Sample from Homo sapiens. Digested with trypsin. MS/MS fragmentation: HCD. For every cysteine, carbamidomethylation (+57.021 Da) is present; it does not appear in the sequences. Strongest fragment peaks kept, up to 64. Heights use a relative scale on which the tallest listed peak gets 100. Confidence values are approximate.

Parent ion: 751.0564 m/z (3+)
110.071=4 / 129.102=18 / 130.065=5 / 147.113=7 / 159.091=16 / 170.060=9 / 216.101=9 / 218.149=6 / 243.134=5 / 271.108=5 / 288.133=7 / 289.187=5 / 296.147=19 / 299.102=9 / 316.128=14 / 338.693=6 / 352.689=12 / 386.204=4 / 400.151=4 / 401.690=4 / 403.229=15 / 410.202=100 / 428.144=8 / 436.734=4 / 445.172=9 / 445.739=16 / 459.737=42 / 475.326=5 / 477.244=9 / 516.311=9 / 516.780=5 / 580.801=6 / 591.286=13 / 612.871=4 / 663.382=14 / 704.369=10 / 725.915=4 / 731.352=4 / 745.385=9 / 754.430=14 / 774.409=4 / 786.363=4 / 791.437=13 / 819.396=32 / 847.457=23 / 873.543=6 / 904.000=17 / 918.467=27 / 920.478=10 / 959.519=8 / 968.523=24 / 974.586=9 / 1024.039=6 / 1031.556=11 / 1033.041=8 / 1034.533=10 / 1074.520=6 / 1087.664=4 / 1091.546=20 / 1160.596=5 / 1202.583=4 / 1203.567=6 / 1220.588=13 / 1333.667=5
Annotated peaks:
147.113 y1 +K
475.326 y4 +SLK
873.543 y8
974.586 y9 +T
1087.664 y10 +L
612.871 y11(2+) +H
725.915 y13(2+) +PE
754.430 y14(2+) +G
847.457 y16(2+) +GE
904.000 y17(2+) +L
968.523 y18(2+) +E
1033.041 y19(2+) +E
316.128 b2 +WE
445.172 b3 +E
129.102 y1-18
959.519 y18-18(2+)
1024.039 y19-18(2+)
288.133 a2
745.385 precursor-17(3+)
477.244 int. PEHL
110.071 immonium H
159.091 immonium W
Proposed peptides:
- WEELGEGPEHLTGQ(deam)LVSLKK (prob. 0.99)
Theoretical neutral mass: 2250.1532 Da; Matched intensity: 30%; Backbone bonds with an ion: 12 of 19; Protein: KICSTOR complex protein ITFG2 (ITFG2, Q969R8); Precursor neutral mass: 2250.147 Da; Order taken from the database: G5-E6, P8-E9, G13-V16, S17-K19